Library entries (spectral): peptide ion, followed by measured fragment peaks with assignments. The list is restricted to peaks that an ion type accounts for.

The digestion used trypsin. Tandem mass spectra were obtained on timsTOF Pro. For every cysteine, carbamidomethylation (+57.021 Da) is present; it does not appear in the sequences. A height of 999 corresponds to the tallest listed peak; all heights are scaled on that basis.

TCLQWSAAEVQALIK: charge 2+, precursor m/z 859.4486
402.183 404 CLQ internal
503.224 992 b4
572.379 294 y5
671.441 404 y6
800.494 452 y7
942.555 318 y9
1029.442 393 b9-H2O
1029.584 931 y10
1215.672 999 y11
1343.730 263 y12
1456.813 301 y13
1717.883 862 precursor
Probability correct: 99%